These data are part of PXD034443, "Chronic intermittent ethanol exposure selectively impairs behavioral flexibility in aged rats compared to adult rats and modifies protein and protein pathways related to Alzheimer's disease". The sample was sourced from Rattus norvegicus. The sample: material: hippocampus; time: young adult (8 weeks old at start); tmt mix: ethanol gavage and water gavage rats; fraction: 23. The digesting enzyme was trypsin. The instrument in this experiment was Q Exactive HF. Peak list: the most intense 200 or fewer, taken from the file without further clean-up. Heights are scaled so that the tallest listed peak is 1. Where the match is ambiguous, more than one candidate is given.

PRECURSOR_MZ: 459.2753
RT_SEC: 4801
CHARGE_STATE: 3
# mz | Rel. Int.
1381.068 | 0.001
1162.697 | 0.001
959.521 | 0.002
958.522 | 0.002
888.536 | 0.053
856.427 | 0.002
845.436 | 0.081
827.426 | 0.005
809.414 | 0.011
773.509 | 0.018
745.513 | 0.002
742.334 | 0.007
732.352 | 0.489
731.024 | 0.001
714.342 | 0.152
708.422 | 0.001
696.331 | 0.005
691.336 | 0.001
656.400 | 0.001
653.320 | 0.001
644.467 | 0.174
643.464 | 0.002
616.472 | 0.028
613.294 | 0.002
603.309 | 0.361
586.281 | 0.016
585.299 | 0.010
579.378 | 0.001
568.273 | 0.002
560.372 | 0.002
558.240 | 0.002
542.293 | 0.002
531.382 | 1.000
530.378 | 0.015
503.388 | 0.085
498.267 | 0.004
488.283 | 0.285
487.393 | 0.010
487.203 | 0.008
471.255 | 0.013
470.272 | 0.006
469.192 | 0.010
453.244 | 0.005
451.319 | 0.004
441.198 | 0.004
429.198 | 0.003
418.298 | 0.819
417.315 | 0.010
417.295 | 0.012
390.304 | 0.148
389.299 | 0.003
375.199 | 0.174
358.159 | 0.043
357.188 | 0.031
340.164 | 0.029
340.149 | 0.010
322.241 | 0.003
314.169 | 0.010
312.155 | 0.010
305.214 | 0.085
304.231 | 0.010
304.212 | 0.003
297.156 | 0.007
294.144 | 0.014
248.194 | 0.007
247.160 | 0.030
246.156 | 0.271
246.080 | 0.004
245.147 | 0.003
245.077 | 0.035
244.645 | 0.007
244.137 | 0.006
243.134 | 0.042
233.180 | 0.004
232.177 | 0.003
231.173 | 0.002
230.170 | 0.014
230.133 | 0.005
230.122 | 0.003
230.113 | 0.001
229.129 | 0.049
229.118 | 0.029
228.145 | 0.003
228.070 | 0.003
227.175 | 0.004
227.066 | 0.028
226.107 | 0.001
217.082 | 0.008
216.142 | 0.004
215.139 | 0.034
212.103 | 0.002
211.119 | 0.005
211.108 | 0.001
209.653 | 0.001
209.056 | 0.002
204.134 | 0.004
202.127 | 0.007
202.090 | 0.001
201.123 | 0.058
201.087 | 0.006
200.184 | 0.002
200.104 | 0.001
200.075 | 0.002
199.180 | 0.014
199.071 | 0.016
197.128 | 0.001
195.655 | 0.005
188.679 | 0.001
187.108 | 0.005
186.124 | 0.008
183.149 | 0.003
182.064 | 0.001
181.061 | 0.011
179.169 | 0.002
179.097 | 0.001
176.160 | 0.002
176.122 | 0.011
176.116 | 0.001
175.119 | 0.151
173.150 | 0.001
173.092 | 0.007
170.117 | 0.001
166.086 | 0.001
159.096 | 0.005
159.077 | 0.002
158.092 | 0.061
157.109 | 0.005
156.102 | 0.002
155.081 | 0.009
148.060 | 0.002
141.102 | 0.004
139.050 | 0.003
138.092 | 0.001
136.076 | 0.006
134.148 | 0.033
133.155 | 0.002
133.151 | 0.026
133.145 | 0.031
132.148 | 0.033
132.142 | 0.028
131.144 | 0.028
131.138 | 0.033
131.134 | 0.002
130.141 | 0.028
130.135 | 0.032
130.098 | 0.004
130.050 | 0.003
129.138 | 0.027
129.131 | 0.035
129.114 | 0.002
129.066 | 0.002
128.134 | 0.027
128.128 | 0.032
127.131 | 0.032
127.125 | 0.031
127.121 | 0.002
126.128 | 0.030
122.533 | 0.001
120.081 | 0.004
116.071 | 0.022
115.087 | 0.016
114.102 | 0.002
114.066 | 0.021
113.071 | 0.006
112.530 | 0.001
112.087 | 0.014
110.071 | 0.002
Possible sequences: {"[TMTpro]-LLIEDLEAR": "very strong, 99%"}
Theoretical neutral mass: 1374.8043 Da
Precursor mass error: -0.2 ppm
Neutral mass: 1374.804 Da
Stretches of unproven order: none
Marked peaks: y1 at 175.119, y2 at 246.156, y3 at 375.199, y4 at 488.283, y4^2 at 244.645, y5 at 603.309, y6 at 732.352, y7 at 845.436, y8 at 958.522, b1 at 418.298, b2 at 531.382, b3 at 644.467, b4 at 773.509, b5 at 888.536, y1-18 at 157.109, y1-17 at 158.092, y2-18 at 228.145, y2-17 at 229.129, y3-18 at 357.188, y3-18^2 at 179.097, y4-18 at 470.272, y4-17 at 471.255, y5-18 at 585.299, y5-17 at 586.281, y6-18 at 714.342, y7-18 at 827.426, a1 at 390.304, a2 at 503.388, a3 at 616.472, a4 at 745.513, internal EA-28 at 173.092, internal LI-28 at 199.180, internal EA at 201.087, internal DL-28 at 201.123, internal IE-28 at 215.139, internal ED-28 at 217.082, internal ED-18 at 227.066, internal LI at 227.175, internal DL at 229.118, internal IE at 243.134, internal ED at 245.077, internal LEA at 314.169, internal IED-18 at 340.149, internal IED at 358.159, internal DLEA at 429.198, internal EDLE at 487.203, R-17 immonium at 112.087, R immonium at 129.114, whole tag at 305.214, reporter ion at 126.128, reporter ion at 127.121, reporter ion at 127.125, reporter ion at 127.131, reporter ion at 128.128, reporter ion at 128.134, reporter ion at 129.131, reporter ion at 129.138, reporter ion at 130.135, reporter ion at 130.141, reporter ion at 131.134, reporter ion at 131.138, reporter ion at 131.144, reporter ion at 132.142, reporter ion at 132.148, reporter ion at 133.145, reporter ion at 133.151, reporter ion at 133.155, reporter ion at 134.148, y1-17 M+1 at 159.096, y1 M+1 at 176.122, internal LI-28 M+1 at 200.184, internal EA M+1 at 202.090, internal DL-28 M+1 at 202.127, internal IE-28 M+1 at 216.142, internal ED-18 M+1 at 228.070, internal DL M+1 at 230.122, y2-17 M+1 at 230.133, internal IE M+1 at 244.137, y4^2 M+1 at 245.147, internal ED M+1 at 246.080, y2 M+1 at 247.160, y8 M+1 at 959.521